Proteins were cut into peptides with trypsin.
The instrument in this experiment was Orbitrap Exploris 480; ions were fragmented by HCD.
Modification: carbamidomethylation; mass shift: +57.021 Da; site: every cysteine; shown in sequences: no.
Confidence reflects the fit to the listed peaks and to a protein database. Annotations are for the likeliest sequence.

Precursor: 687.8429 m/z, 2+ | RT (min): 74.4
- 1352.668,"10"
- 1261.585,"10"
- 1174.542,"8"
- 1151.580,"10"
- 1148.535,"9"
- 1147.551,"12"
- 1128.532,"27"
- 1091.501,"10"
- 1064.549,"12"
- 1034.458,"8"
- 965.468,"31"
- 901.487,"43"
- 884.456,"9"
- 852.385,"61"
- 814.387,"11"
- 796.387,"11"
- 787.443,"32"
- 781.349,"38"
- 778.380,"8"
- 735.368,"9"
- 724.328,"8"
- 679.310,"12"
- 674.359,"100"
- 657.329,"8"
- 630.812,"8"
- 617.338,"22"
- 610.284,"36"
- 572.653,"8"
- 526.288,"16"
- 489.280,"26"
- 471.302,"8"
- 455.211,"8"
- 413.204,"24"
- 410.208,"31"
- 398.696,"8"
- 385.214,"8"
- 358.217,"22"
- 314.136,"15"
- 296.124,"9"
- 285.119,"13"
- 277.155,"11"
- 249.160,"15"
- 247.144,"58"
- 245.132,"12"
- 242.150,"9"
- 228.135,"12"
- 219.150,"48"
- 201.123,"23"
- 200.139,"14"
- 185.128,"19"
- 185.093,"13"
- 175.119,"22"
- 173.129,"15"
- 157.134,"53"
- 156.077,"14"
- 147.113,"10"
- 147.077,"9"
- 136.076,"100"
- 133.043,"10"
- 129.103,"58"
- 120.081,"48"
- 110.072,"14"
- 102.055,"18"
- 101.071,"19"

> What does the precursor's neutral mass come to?
1373.671 Da, the result of (m/z minus 1.00728) times 2.

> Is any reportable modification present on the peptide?
Negative.

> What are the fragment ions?
156.08 -> y1, 285.12 -> y2, 610.28 -> y5, 724.33 -> y6, 781.35 -> y7, 852.39 -> y8, 965.47 -> y9, 1128.53 -> y10, 247.14 -> b2, 410.21 -> b3, 219.15 -> a2, 242.15 -> LAG internal, 455.21 -> PDIE internal, 102.06 -> imm(E), 110.07 -> imm(H), 120.08 -> imm(F), 136.08 -> imm(Y)

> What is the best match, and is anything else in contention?
VFYLAGNPDIEH
ID confidence: 99%

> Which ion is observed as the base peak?
It is imm(Y) at m/z 136.076: the immonium ion of tyrosine.

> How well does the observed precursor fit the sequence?
Theoretical m/z = 687.8381, thus error = +7.0 ppm.